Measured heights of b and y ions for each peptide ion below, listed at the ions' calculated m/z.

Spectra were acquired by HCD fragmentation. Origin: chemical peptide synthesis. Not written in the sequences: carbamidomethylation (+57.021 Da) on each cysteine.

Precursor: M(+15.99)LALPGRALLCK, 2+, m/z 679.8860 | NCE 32
147.113 ... 8.31% (y1) / 261.127 ... 47.85% (b2) / 307.143 ... 20.21% (y2)
332.164 ... 61.62% (b3) / 413.734 ... 1.39% (b8++) / 420.228 ... 4.74% (y3)
445.248 ... 5.08% (b4) / 457.766 ... 11.49% (y8++) / 470.276 ... 1.40% (b9++)
514.308 ... 4.30% (y9++) / 533.312 ... 1.19% (y4) / 549.826 ... 5.55% (y10++)
604.349 ... 1.43% (y5) / 606.368 ... 2.55% (y11++) / 755.423 ... 0.72% (b7)
760.450 ... 0.59% (y6) / 817.471 ... 3.73% (y7) / 914.524 ... 100.00% (y8)
939.544 ... 4.06% (b9) / 1027.608 ... 22.30% (y9) / 1052.629 ... 8.59% (b10)
1098.645 ... 28.74% (y10) / 1211.729 ... 2.56% (y11) / 1212.659 ... 2.78% (b11)

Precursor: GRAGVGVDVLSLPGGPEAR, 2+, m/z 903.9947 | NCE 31
175.119 ... 33.59% (y1) / 214.130 ... 11.65% (b2) / 246.156 ... 47.53% (y2)
472.251 ... 6.57% (y4) / 529.273 ... 3.03% (y5) / 586.294 ... 4.10% (y6)
597.347 ... 2.65% (b7) / 683.347 ... 48.12% (y7) / 712.374 ... 100.00% (b8)
796.431 ... 10.40% (y8) / 797.433 ... 2.80% (y17++) / 811.442 ... 8.31% (b9)
875.484 ... 4.02% (y18++) / 883.463 ... 23.89% (y9) / 924.526 ... 9.77% (b10)
996.547 ... 15.47% (y10) / 1011.558 ... 8.23% (b11) / 1095.616 ... 80.52% (y11)
1124.642 ... 34.59% (b12) / 1210.643 ... 15.50% (y12) / 1278.716 ... 5.28% (b14)
1309.711 ... 5.57% (y13) / 1335.738 ... 9.38% (b15) / 1366.733 ... 17.88% (y14)
1522.822 ... 3.90% (y16) / 1561.833 ... 24.11% (b17) / 1593.859 ... 12.31% (y17)
1632.870 ... 6.01% (b18)

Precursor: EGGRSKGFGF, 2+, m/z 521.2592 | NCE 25
166.086 ... 18.26% (y1) / 187.071 ... 1.98% (b2) / 223.108 ... 45.46% (y2)
336.675 ... 1.93% (b7++) / 370.176 ... 7.09% (y3) / 399.716 ... 0.64% (y7++)
400.194 ... 3.97% (b4) / 410.209 ... 36.52% (b8++) / 427.198 ... 7.33% (y4)
428.227 ... 5.18% (y8++) / 438.720 ... 38.84% (b9++) / 456.738 ... 100.00% (y9++)
487.226 ... 2.64% (b5) / 555.293 ... 2.01% (y5) / 615.321 ... 19.93% (b6)
642.325 ... 3.73% (y6) / 672.342 ... 9.18% (b7) / 819.411 ... 10.91% (b8)
855.447 ... 1.97% (y8) / 876.432 ... 3.10% (b9) / 912.469 ... 1.08% (y9)

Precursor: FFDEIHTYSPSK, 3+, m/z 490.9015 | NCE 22
147.113 ... 1.51% (y1) / 234.145 ... 0.43% (y2) / 295.144 ... 12.74% (b2)
331.198 ... 1.90% (y3) / 341.674 ... 0.29% (y6++) / 395.182 ... 2.06% (b6++)
418.230 ... 1.53% (y4) / 445.706 ... 0.54% (b7++) / 466.745 ... 7.05% (y8++)
527.237 ... 0.17% (b8++) / 531.267 ... 4.52% (y9++) / 539.214 ... 1.15% (b4)
570.753 ... 0.62% (b9++) / 581.293 ... 1.96% (y5) / 588.780 ... 100.00% (y10++)
619.280 ... 0.21% (b10++) / 652.298 ... 0.25% (b5) / 662.314 ... 48.07% (y11++)
682.341 ... 4.08% (y6) / 789.357 ... 0.14% (b6) / 819.400 ... 2.10% (y7)
932.484 ... 0.46% (y8) / 1140.500 ... 0.24% (b9)

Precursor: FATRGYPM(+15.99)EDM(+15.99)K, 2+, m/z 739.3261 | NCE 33
147.113 ... 42.63% (y1) / 219.113 ... 7.99% (b2) / 294.148 ... 93.95% (y2)
409.175 ... 9.72% (y3) / 470.721 ... 7.45% (b8++) / 476.262 ... 19.41% (b4)
538.218 ... 7.78% (y4) / 592.756 ... 9.94% (b10++) / 696.346 ... 100.00% (b6)
782.306 ... 11.85% (y6) / 940.435 ... 14.93% (b8) / 1069.477 ... 17.14% (b9)
1184.504 ... 57.71% (b10)

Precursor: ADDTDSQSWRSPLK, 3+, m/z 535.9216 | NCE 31
147.113 ... 33.64% (y1) / 187.071 ... 39.43% (b2) / 260.197 ... 2.55% (y2)
302.098 ... 10.30% (b3) / 357.250 ... 4.47% (y3) / 444.282 ... 4.56% (y4)
544.796 ... 41.06% (y9++) / 602.309 ... 43.65% (y10++) / 652.833 ... 55.71% (y11++)
710.347 ... 100.00% (y12++) / 767.860 ... 68.80% (y13++) / 786.462 ... 9.49% (y6)
873.494 ... 14.25% (y7) / 1001.553 ... 2.90% (y8) / 1088.585 ... 3.19% (y9)

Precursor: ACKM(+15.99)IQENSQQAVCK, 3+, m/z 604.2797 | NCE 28
147.113 ... 52.64% (y1) / 232.075 ... 49.07% (b2) / 307.143 ... 100.00% (y2)
360.170 ... 30.20% (b3) / 374.678 ... 45.63% (b6++) / 406.212 ... 56.45% (y3)
439.199 ... 34.45% (b7++) / 477.249 ... 74.37% (y4) / 496.220 ... 40.45% (b8++)
507.205 ... 34.25% (b4) / 539.736 ... 35.74% (b9++) / 596.275 ... 61.91% (y10++)
620.289 ... 34.42% (b5) / 733.366 ... 32.52% (y6) / 748.348 ... 62.74% (b6)
790.382 ... 44.68% (y13++) / 820.398 ... 81.01% (y7) / 877.391 ... 40.97% (b7)
934.441 ... 59.47% (y8) / 1063.484 ... 42.75% (y9)

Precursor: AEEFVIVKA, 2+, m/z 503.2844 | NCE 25
201.087 ... 100.00% (b2) / 215.655 ... 0.16% (y4++) / 218.150 ... 42.65% (y2)
265.189 ... 1.21% (y5++) / 317.218 ... 24.96% (y3) / 330.130 ... 29.61% (b3)
338.723 ... 1.47% (y6++) / 403.245 ... 2.74% (y7++) / 430.302 ... 36.16% (y4)
458.761 ... 4.14% (b8++) / 467.766 ... 3.96% (y8++) / 477.198 ... 12.35% (b4)
529.371 ... 31.76% (y5) / 576.266 ... 15.16% (b5) / 676.439 ... 40.75% (y6)
689.350 ... 12.81% (b6) / 788.419 ... 6.26% (b7) / 805.482 ... 85.64% (y7)
916.514 ... 3.06% (b8) / 934.524 ... 5.44% (y8)